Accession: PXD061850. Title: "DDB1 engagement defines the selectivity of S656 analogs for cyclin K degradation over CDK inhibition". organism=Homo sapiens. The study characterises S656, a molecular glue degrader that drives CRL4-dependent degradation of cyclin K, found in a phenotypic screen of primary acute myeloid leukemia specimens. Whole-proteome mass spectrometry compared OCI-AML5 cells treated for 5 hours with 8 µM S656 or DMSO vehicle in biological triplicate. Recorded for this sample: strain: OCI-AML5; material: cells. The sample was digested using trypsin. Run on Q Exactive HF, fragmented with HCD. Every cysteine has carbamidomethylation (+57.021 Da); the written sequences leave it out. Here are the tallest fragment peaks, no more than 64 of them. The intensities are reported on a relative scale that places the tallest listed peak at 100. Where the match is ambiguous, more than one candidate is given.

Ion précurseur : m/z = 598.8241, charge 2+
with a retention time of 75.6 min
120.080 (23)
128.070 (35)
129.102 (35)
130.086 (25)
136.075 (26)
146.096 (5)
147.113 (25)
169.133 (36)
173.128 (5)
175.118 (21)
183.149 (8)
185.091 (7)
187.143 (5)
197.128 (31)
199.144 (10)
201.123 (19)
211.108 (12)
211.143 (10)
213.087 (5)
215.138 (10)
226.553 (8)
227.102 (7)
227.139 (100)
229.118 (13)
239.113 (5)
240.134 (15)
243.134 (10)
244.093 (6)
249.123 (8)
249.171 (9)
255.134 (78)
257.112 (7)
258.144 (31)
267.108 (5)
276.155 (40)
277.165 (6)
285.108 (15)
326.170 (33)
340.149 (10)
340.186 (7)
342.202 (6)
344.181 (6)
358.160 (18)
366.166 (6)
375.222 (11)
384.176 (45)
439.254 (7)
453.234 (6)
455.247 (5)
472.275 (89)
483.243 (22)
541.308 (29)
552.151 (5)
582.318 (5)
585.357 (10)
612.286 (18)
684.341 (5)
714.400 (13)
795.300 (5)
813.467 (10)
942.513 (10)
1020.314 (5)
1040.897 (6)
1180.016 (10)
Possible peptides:
- [Delta:H(2)C(2)]-VEEVELPVEK, 0.90
Calculated monoisotopic mass: 1195.6336 Da | Cleavages seen: 8 of 9 | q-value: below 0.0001 | Precursor neutral mass: 1195.634 Da | Order not shown by the fragments: V1-E2
Peak assignments:
y1-H2O 129.102
y1-NH3 130.086
y1 147.113
int PV-CO 169.133
int LP-CO 183.149
int PV 197.128
int EV-CO 201.123
int EV-H2O 211.108
int LP 211.143
int EL-CO 215.138
a2 227.139
int EV 229.118
int EL 243.134
b2 255.134
y2-H2O 258.144
y2 276.155
int PVE 326.170
int EEV-H2O 340.149
int ELP 340.186
int VEL 342.202
int EEV 358.160
b3-H2O 366.166
y3 375.222
b3 384.176
int VELP 439.254
y4-NH3 455.247
y4 472.275
b4 483.243
y5 585.357
b5 612.286
y6 714.400
y7 813.467
y8 942.513